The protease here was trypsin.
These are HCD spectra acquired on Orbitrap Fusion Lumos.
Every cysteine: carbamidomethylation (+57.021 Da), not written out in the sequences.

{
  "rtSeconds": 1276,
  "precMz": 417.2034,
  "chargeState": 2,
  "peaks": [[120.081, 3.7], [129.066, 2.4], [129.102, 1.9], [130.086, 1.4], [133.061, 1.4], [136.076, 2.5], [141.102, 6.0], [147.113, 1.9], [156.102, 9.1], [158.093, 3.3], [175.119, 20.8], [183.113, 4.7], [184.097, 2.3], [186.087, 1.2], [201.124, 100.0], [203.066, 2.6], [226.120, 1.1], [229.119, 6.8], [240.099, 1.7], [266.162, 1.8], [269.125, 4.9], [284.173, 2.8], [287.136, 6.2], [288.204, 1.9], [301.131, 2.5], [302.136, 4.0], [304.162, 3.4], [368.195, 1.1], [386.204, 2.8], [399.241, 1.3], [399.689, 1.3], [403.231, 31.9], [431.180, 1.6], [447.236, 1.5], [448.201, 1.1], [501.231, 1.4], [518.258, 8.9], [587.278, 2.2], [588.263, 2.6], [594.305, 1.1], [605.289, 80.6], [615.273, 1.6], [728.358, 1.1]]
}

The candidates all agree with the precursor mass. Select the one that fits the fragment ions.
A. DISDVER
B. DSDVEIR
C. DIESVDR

DISDVER, candidate A. Per candidate, the matched b and y ions number 7 for A, 3 for B and 3 for C.

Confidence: 0.99
Annotation:
m/z 158.093: y_1-NH3
m/z 175.119: y_1
m/z 201.124: a_2
m/z 203.066: int. SD
m/z 229.119: b_2
m/z 287.136: y_2-NH3
m/z 302.136: int. SDV
m/z 304.162: y_2
m/z 386.204: y_3-NH3
m/z 403.231: y_3
m/z 431.180: b_4
m/z 501.231: y_4-NH3
m/z 518.258: y_4
m/z 587.278: y_5-H2O
m/z 588.263: y_5-NH3
m/z 605.289: y_5